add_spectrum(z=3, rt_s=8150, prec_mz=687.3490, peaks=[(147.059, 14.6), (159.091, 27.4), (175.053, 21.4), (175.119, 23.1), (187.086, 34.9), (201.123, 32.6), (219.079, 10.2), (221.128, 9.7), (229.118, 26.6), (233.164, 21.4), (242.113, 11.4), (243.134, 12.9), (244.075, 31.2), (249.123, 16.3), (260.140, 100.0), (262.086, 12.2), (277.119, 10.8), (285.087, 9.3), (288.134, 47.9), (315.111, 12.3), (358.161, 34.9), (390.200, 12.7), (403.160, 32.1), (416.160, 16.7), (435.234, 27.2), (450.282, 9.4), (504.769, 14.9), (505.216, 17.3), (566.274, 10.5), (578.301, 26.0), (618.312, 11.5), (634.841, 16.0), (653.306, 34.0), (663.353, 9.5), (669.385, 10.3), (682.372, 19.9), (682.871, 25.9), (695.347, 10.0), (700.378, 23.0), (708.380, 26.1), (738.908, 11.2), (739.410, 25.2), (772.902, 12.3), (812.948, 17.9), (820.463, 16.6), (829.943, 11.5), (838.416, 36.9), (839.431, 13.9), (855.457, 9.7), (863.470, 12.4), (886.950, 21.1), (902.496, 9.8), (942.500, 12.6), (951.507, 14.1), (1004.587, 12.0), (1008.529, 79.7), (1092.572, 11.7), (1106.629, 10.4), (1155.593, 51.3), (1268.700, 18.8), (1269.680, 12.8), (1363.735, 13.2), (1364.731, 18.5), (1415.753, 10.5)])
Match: TWDLEFLFGIK(+57.02)SMPYR, 90%
Theoretical neutral mass: 2059.0237 Da; Mass error: +0.7 ppm; Share of listed intensity explained: 57%; Bond coverage: 13 of 15; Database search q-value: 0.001; Source protein: Vitellogenin (NEMVEDRAFT_v1g205229, A7S177); Residues: 1193-1208; Precursor neutral mass: 2059.025 Da
Annotated peaks: 159.091: Imm-W, 175.119: y1, 201.123: internal DL-CO, 219.079: internal SM, 229.118: internal DL, 243.134: internal LE, 249.123: internal EF-CO, 260.140: a2, 277.119: internal EF, 288.134: b2, 358.161: internal DLE, 390.200: internal LEF, 403.160: b3, 435.234: y3, 504.769: y8²⁺, 566.274: y4, 578.301: y9²⁺, 634.841: y10²⁺, 653.306: y5, 708.380: y11²⁺, 772.902: y12²⁺, 838.416: y6, 886.950: y14²⁺, 951.507: y7, 1008.529: y8, 1155.593: y9, 1415.753: y11

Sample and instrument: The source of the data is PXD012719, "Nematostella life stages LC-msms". The sample was prepared from Nematostella vectensis. The peptides come from proteins digested with trypsin. Fragmentation was carried out by HCD, with Q Exactive as the instrument.